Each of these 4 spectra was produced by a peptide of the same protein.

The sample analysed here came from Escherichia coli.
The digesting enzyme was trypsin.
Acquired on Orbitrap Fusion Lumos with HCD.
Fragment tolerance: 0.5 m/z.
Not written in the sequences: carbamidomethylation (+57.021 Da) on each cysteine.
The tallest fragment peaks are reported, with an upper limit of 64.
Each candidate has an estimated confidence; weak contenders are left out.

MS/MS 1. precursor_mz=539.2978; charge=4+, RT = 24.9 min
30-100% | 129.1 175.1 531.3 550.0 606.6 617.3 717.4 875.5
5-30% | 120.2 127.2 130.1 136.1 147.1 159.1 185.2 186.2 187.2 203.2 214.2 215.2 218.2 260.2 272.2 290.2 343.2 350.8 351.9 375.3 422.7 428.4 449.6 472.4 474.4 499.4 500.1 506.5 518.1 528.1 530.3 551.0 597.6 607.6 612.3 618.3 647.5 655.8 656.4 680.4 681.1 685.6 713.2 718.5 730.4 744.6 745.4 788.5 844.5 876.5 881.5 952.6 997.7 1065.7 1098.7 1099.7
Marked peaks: 147.1 is y(1)+ +K; 218.2 is y(2)+ +A; 428.4 is y(4)+ +PL; 612.3 is y(6)+ +PS; 997.7 is y(9)+ +TQR; 499.4 is y(9)++; 1098.7 is y(10)+ +T; 550.0 is y(10)++; 606.6 is y(11)++ +L; 655.8 is y(12)++ +V; 713.2 is y(13)++ +N; 215.2 is b(2)+ +VD; 343.2 is b(3)+ +K; 617.3 is b(6)+ +GGC; 730.4 is b(7)+ +I; 844.5 is b(8)+ +N; 472.4 is b(9)++ +V; 129.1 is y(1)-H2O+; 618.3 is b(6)+ 13C; 1099.7 is y(10)+ 13C
Possible identities:
1) VDKGGCINVLTTQRPSPLAK | 0.99

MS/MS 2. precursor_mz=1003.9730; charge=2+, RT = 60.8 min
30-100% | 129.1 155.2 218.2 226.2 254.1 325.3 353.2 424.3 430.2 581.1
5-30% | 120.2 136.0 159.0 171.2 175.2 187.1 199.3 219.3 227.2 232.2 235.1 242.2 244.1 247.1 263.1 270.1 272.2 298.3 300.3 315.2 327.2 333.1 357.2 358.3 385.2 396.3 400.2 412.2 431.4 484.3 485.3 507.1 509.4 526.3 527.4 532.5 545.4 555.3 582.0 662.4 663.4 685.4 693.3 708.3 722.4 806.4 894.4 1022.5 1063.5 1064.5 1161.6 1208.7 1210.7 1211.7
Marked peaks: 218.2 is y(2)+ +AK; 333.1 is y(3)+ +D; 430.2 is y(4)+ +P; 545.4 is y(5)+ +D; 708.3 is y(6)+ +Y; 894.4 is y(7)+ +W; 1022.5 is y(9)+ +GA; 1208.7 is y(11)+ +GE; 263.1 is b(2)+ +MM; 129.1 is y(1)-H2O+; 315.2 is y(3)-H2O+; 412.2 is y(4)-H2O+; 235.1 is a(2)+; 136.0 is imm Y; 159.0 is imm W; 431.4 is y(4)+ 13C
Possible identities:
1) MMPGVVALGEGAWYDPDAK | 0.99

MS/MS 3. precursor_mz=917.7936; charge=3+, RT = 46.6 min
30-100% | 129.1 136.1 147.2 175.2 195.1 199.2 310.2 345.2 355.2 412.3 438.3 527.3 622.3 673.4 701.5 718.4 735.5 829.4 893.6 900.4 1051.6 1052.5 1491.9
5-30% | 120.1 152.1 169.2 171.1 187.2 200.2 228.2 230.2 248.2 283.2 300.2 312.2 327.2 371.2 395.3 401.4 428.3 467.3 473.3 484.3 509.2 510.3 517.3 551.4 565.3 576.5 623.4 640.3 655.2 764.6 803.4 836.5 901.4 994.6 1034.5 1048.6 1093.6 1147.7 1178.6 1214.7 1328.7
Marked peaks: 175.2 is y(1)+ +R; 565.3 is y(5)+; 283.2 is y(5)++; 622.3 is y(6)+ +G; 735.5 is y(7)+ +L; 836.5 is y(8)+ +T; 893.6 is y(9)+ +G; 994.6 is y(10)+ +T; 1051.6 is y(11)+ +G; 1214.7 is y(12)+ +Y; 1328.7 is y(13)+ +N; 484.3 is b(4)+; 1147.7 is b(10)+; 718.4 is y(7)-NH3+; 467.3 is b(4)-NH3+; 199.2 is a(2)+; 1034.5 is b(9)+ or y(11)-NH3+; 136.1 is imm Y; 623.4 is y(6)+ 13C; 1052.5 is y(11)+ 13C
Possible identities:
1) LIKEYGNESIYLNYGTGTLGGTMTR | 0.99

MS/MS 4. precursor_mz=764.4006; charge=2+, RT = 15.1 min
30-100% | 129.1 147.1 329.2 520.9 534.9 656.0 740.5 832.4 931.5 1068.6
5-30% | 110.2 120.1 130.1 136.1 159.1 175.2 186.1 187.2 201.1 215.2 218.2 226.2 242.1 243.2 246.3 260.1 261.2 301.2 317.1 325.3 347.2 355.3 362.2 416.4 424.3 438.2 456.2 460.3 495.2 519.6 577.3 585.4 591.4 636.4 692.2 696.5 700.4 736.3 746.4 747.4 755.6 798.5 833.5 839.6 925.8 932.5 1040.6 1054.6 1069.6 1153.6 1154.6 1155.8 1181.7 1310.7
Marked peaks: 147.1 is y(1)+ +K; 218.2 is y(2)+ +A; 460.3 is y(4)+ +IE; 696.5 is y(6)+ +VH; 1153.6 is y(10)+; 577.3 is y(10)++; 261.2 is b(2)+ +IF; 832.4 is b(7)+; 931.5 is b(8)+ +V; 1068.6 is b(9)+ +H; 534.9 is b(9)++; 1181.7 is b(10)+ +I; 591.4 is b(10)++; 1310.7 is b(11)+ +E; 656.0 is b(11)++; 129.1 is y(1)-H2O+; 329.2 is y(3)-H2O+; 1040.6 is a(9)+; 347.2 is y(3)+ or a(3)+; 755.6 is precursor-H2O++; 110.2 is imm H; 120.1 is imm F; 833.5 is b(7)+ 13C; 932.5 is b(8)+ 13C; 1069.6 is b(9)+ 13C; 1154.6 is y(10)+ 13C
Possible identities:
1) IFNDRGEVHIEAK | 0.99

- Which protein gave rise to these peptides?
  Dimethyl sulfoxide reductase DmsA (dmsA, P18775).

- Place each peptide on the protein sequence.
  LIKEYGNESIYLNYGTGTLGGTMTR (154-178), IFNDRGEVHIEAK (744-756), MMPGVVALGEGAWYDPDAK (761-779), VDKGGCINVLTTQRPSPLAK (781-800).

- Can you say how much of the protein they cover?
  77/814 residues (9%).